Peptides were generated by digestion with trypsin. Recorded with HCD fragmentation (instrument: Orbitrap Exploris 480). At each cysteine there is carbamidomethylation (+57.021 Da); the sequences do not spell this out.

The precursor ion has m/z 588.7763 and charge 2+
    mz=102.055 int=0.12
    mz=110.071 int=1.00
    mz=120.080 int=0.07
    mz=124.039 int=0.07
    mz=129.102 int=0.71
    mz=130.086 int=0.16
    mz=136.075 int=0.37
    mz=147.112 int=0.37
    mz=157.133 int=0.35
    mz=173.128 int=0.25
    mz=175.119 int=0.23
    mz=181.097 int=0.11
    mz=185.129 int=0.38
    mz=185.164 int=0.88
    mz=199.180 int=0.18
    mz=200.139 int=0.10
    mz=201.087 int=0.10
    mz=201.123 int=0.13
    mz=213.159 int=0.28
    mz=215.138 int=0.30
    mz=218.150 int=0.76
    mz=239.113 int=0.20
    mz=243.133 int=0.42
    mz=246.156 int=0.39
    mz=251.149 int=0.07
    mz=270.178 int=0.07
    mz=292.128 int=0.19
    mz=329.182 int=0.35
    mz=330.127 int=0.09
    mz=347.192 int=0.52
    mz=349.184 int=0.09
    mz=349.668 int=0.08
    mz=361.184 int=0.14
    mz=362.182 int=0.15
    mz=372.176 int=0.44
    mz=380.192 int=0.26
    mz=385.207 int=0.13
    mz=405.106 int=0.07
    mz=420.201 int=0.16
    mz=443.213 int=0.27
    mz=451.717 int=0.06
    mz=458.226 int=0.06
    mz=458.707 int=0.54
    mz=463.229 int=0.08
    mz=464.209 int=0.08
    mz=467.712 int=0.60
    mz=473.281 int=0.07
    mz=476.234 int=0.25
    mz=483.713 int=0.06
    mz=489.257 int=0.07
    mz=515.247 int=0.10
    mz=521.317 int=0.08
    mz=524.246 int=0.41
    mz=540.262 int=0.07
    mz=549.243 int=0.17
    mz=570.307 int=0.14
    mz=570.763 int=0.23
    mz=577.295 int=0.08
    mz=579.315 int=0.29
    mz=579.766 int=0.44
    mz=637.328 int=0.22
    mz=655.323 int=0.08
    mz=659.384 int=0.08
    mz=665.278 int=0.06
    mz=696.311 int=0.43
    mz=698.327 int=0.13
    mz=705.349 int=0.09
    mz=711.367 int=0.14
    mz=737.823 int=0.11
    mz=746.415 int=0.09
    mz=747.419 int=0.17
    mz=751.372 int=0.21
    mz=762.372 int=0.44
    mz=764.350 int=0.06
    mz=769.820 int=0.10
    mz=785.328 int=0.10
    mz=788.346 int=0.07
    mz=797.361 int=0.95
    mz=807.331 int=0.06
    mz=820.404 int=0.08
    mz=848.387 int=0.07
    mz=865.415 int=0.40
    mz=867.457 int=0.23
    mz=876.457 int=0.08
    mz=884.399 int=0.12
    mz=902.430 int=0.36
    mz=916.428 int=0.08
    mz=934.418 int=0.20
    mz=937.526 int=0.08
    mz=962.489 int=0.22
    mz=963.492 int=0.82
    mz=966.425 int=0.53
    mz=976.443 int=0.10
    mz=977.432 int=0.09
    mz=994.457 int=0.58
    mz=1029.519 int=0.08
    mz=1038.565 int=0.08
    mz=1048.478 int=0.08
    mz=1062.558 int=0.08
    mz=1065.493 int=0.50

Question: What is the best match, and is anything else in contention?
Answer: ELHTFEGMGR (confident, 99%)

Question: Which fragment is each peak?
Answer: a1 102.06 | immonium H 110.07 | immonium F 120.08 | y1 175.12 | a2 215.14 | b2 243.13 | b3-H2O 362.18 | b3 380.19 | y4 420.20 | y8-H2O^2 458.71 | b4-H2O 463.23 | b8-H2O^2 464.21 | y8^2 467.71 | y9-H2O^2 515.25 | y5 549.24 | precursor-H2O^2 579.77 | y6 696.31 | y7 797.36 | y8 934.42
Further peaks fit a co-eluting peptide: IVSESSVAAGVR, charge 2, m/z 587.83; its peaks: b2 213.16 | y5 473.28 | y7 659.38 | y8 746.42 | y10 962.49